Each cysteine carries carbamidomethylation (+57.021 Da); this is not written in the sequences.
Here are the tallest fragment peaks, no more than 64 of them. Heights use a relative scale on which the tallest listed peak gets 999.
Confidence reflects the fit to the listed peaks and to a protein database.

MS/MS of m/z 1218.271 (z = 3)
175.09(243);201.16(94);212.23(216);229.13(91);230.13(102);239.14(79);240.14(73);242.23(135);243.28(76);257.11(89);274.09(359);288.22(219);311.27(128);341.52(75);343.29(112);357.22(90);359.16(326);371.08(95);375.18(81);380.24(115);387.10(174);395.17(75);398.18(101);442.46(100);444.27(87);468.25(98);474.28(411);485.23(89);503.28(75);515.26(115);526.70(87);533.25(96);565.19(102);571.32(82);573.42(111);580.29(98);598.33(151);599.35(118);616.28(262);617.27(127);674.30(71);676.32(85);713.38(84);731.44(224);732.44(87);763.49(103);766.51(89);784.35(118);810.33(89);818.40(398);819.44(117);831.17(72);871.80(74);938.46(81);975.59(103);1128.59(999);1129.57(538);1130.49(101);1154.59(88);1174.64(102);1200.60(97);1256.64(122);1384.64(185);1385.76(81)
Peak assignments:
175.09 → y1
288.22 → y2
474.28 → y3
573.42 → y4
674.30 → y5
731.44 → y6
818.40 → y7
1128.59 → y10
1256.64 → y11
1384.64 → y12
274.09 → b3
387.10 → b4
515.26 → b5
616.28 → b6
784.35 → b8
598.33 → b6-18
975.59 → b19-18^2
359.16 → a4
713.38 → b7 or y6-18
617.27 → b6 M+1
732.44 → y6 M+1
819.44 → y7 M+1
1129.57 → y10 M+1
1385.76 → y12 M+1
Top hit: SADIQTPAPNPNM(ox)SITANQSTIQQPNVSGTVWIR - good
Elemental formula: C155H250N46O54S
Theoretical neutral mass: 3651.7951 Da
Intensity explained: 59%
Backbone bonds with an ion: 15 of 33
Measured neutral mass: 3651.791 Da
Order not shown by the fragments: S1-D3, P7-A8, P9-I22, P25-V27

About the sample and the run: The sample: organism: Salmonella enterica serovar Typhimurium; material: cells; medium: M9CA medium with glucose. Proteolysis: trypsin. Instrument = Orbitrap Fusion Lumos. Fragment m/z values are accurate only to about 0.5.